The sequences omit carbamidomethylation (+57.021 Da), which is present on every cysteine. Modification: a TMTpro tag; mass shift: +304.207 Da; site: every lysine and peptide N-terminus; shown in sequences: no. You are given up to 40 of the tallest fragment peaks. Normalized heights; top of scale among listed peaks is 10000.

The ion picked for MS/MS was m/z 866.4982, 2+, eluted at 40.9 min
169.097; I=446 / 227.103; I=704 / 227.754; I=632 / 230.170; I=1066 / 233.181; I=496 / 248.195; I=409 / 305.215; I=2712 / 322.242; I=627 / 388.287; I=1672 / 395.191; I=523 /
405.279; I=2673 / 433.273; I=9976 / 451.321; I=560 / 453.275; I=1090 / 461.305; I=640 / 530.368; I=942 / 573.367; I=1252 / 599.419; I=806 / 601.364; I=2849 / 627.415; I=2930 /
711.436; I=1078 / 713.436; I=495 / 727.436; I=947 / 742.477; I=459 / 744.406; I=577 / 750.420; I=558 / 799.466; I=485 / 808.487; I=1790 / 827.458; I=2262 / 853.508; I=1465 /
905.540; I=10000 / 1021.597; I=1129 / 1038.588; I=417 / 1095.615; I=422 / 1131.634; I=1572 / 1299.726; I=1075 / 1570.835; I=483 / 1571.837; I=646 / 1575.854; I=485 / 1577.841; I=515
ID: QPAPEPPKPY - 0.99
Precursor error: -2.0 ppm; Backbone bonds with an ion: 6 of 9; From protein: Serine/arginine repetitive matrix protein 2 (SRRM2, Q9UQ35); Protein positions: 162-171; Termini: one end was not made by the enzyme
Ions assigned: y3 +KPY (711.436), y4 +P (808.487), y5 +P (905.540), y5^2+ (453.275), y7 +PE (1131.634), y9 +PA (1299.726), b1 +Q (433.273), b3 +PA (601.364), b5 +PE (827.458), b8^2+ +PPK (727.436), a1 (405.279), a3 (573.367), a5 (799.466), internal PA (169.097), internal PE (227.103), internal PAPE (395.191), internal PPK (627.415), internal PEPPK (853.508), whole tag (305.215)

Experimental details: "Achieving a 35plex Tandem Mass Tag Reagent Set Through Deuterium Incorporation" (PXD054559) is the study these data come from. Species: Homo sapiens. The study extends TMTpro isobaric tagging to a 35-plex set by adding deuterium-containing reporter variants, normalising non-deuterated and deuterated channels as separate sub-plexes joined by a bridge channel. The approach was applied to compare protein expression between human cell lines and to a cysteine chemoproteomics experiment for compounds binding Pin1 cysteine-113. The sample: material: cells. Peptides were produced with trypsin as the protease. Peptide fragmentation: HCD.